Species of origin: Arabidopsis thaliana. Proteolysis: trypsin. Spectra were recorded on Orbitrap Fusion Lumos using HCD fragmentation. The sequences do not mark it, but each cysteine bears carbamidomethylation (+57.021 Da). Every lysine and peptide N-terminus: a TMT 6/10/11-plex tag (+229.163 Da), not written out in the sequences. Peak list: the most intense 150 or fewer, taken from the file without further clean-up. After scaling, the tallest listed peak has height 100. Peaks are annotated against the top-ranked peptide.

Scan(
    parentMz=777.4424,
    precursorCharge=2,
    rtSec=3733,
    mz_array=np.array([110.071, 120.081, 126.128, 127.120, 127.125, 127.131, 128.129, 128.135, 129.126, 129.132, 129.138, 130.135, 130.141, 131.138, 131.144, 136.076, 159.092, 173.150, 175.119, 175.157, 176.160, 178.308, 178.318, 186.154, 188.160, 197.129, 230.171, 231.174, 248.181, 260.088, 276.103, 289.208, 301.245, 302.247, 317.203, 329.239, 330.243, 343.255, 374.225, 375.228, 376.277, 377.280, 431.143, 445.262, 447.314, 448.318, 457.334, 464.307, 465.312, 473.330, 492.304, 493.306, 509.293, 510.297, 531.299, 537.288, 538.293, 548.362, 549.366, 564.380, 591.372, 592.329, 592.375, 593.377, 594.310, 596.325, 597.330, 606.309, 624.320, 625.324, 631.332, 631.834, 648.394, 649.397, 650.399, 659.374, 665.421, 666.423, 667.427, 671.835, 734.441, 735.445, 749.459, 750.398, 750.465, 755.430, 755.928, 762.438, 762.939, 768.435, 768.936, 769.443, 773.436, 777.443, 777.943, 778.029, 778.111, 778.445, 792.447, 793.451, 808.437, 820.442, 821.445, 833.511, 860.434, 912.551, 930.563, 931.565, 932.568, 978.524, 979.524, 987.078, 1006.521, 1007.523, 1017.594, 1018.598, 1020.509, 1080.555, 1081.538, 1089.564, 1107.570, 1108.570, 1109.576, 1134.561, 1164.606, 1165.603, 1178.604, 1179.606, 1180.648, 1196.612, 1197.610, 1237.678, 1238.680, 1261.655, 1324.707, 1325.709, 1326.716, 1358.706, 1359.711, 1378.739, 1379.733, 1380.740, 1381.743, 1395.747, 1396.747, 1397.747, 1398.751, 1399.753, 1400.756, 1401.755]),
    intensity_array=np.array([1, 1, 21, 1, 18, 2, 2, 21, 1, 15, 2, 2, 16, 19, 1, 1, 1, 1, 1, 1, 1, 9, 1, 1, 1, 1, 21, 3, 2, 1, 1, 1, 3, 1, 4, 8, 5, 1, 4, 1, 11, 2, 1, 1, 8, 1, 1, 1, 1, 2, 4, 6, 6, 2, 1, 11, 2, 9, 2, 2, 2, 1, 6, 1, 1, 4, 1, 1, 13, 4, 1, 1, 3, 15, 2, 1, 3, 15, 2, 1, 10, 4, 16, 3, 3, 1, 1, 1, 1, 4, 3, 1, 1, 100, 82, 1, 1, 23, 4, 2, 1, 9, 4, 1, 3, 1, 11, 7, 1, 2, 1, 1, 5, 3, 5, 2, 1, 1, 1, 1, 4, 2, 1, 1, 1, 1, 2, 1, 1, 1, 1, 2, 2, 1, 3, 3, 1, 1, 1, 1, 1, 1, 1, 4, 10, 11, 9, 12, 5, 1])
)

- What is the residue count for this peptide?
  Peptide length = 10 residues.

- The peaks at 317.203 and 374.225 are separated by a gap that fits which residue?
  Delta = 57.022; match: glycine (G) (residue mass 57.021).

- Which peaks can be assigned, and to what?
  y(1)+ +K at 376.277; y(2)+ +A at 447.314; y(3)+ +T at 548.362; y(4)+ +W at 734.441; y(5)+ +V at 833.511; y(6)+ +P at 930.563; y(7)+ +S at 1017.594; y(8)+ +Y at 1180.648; y(9)+ +G at 1237.678; b(1)+ +S at 317.203; b(2)+ +G at 374.225; b(3)+ +Y at 537.288; b(4)+ +S at 624.320; b(6)+ +PV at 820.442; b(7)+ +W at 1006.521; b(8)+ +T at 1107.570; b(9)+ +A at 1178.604; y(6)-H2O+ at 912.551; b(4)-H2O+ at 606.309; b(8)-H2O+ at 1089.564; a(1)+ at 289.208; a(4)+ at 596.325; a(6)+ at 792.447; a(7)+ at 978.524; precursor-H2O++ at 768.435; precursor++ at 777.443; imm Y at 136.076; imm W at 159.092; intact tag at 230.171; tag reporter at 126.128; tag reporter at 127.120; tag reporter at 127.125; tag reporter at 127.131; tag reporter at 128.129; tag reporter at 128.135; tag reporter at 129.126; tag reporter at 129.132; tag reporter at 129.138; tag reporter at 130.135; tag reporter at 130.141; tag reporter at 131.138; tag reporter at 131.144; intact tag isotope at 231.174; b(2)+ isotope at 375.228; y(1)+ isotope at 377.280; y(2)+ isotope at 448.318; b(3)+ isotope at 538.293; y(3)+ isotope at 549.366; a(4)+ isotope at 597.330; b(4)+ isotope at 625.324; y(4)+ isotope at 735.445; precursor-H2O++ isotope at 768.936; precursor-H2O++ 2nd isotope at 769.443; precursor++ isotope at 777.943; precursor++ 2nd isotope at 778.445; a(6)+ isotope at 793.451; b(6)+ isotope at 821.445; y(6)+ isotope at 931.565; y(6)+ 2nd isotope at 932.568; a(7)+ isotope at 979.524; b(7)+ isotope at 1007.523; y(7)+ isotope at 1018.598; b(8)+ isotope at 1108.570; b(8)+ 2nd isotope at 1109.576; b(9)+ isotope at 1179.606; y(9)+ isotope at 1238.680

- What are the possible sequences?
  {"SGYSPVWTAK": "very strong"}

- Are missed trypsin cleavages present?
  No, none.

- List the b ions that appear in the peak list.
  b1, b2, b3, b4, b6, b7, b8 and b9.

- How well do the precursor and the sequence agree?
  Since the calculated m/z is 777.4400, the error works out to +3.0 ppm.